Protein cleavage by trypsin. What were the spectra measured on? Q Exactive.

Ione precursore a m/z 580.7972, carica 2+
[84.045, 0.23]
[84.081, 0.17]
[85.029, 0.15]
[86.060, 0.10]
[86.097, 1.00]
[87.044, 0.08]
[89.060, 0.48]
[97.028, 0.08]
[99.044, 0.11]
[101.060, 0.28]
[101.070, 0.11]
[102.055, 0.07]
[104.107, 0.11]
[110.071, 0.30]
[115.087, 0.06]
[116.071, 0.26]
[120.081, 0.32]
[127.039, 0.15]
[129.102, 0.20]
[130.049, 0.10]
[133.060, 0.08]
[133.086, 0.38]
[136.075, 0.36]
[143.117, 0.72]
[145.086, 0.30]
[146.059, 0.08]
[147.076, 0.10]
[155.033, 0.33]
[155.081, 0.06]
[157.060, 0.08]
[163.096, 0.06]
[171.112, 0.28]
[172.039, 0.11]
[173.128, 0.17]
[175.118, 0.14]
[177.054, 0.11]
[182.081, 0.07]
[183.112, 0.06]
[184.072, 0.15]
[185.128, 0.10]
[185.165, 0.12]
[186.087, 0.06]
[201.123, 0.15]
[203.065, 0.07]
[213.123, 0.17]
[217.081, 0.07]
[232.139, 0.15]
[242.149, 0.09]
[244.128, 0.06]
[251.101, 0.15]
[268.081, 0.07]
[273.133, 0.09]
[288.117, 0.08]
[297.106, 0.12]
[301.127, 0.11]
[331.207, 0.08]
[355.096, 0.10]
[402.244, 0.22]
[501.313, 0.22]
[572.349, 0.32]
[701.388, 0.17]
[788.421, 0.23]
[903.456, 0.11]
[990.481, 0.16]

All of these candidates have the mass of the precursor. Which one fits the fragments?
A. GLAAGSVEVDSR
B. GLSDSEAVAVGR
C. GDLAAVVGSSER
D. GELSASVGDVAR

B.

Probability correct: 99%
Fragment matches: 175.12 [y1 +R], 232.14 [y2 +G], 331.21 [y3 +V], 402.24 [y4 +A], 501.31 [y5 +V], 572.35 [y6 +A], 701.39 [y7 +E], 788.42 [y8 +S], 903.46 [y9 +D], 990.48 [y10 +S], 171.11 [b2 +GL], 143.12 [a2], 242.15 [internal-AVA], 288.12 [internal-SEA], 84.05 [Imm-E-H2O], 86.10 [Imm-L/I], 102.06 [Imm-E]